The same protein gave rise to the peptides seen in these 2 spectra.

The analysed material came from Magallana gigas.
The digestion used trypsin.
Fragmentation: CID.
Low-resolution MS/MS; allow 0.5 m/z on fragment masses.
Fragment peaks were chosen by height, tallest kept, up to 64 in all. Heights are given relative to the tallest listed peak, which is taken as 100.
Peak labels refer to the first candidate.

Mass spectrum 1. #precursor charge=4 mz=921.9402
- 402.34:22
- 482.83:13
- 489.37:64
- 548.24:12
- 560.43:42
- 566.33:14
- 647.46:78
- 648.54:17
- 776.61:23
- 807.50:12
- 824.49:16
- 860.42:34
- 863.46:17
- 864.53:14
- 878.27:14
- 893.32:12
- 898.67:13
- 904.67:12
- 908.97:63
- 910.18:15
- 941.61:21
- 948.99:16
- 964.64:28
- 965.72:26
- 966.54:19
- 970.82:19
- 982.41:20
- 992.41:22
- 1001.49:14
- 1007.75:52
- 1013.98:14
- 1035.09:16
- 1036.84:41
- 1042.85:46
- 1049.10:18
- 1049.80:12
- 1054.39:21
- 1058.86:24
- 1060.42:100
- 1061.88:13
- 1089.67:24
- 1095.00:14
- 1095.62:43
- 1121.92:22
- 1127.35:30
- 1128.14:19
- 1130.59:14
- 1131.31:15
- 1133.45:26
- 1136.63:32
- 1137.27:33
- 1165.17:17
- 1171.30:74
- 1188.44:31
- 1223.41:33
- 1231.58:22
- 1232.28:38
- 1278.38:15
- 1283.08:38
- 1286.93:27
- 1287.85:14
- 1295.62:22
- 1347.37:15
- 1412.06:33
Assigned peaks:
402.34 → y(3)
489.37 → y(4)
560.43 → y(5)
647.46 → y(6)
776.61 → y(7)
863.46 → y(8)
1049.10 → y(18)++
1130.59 → y(19)++
1188.44 → y(20)++
1231.58 → y(21)++
1295.62 → y(22)++
1035.09 → y(27)+++
824.49 → b(7)
1095.62 → b(10)
1058.86 → b(19)++
1136.63 → b(20)++
1283.08 → b(22)++
1347.37 → b(23)++
1412.06 → b(24)++
566.33 → b(5)-NH3
807.50 → b(7)-NH3
964.64 → b(9)-H2O
992.41 → y(9) or y(26)+++
648.54 → y(6) isotope
Proposed peptide: QNLQVQLSALQSDYDNLNARYEEESESASNLR [firm, 99%]

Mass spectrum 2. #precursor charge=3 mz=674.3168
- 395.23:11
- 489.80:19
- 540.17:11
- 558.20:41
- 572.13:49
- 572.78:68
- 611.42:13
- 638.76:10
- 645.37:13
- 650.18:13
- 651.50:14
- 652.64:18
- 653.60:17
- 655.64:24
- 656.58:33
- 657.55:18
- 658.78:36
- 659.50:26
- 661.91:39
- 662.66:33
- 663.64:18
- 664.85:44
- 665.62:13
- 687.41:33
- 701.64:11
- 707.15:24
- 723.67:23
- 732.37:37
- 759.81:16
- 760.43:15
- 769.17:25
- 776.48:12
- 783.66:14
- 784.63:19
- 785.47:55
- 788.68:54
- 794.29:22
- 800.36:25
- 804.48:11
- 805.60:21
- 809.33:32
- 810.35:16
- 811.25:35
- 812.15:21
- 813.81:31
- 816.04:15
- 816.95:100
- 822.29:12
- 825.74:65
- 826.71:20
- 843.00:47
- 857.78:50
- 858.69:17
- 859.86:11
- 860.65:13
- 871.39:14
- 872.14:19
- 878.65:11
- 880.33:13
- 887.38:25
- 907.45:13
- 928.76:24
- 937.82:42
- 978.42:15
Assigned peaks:
395.23 → y(3)
558.20 → y(4)
687.41 → y(5)
800.36 → y(6)
785.47 → y(13)++
794.29 → b(7)
907.45 → b(8)
978.42 → b(9)
489.80 → b(9)++
611.42 → b(11)++
732.37 → b(13)++
813.81 → b(14)++
887.38 → b(15)++
937.82 → b(16)++
878.65 → y(15)++ or b(15)-H2O++
Proposed peptide: HQDALNDLADQLEYM(ox)TK [firm, 99%]

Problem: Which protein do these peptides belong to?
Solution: Paramyosin (CGI_10001653, K1QTC1).

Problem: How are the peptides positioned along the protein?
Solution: HQDALNDLADQLEYMTK (143-159), QNLQVQLSALQSDYDNLNARYEEESESASNLR (306-337).

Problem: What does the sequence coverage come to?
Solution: The peptides cover 49 of the 851 residues, i.e. 6%.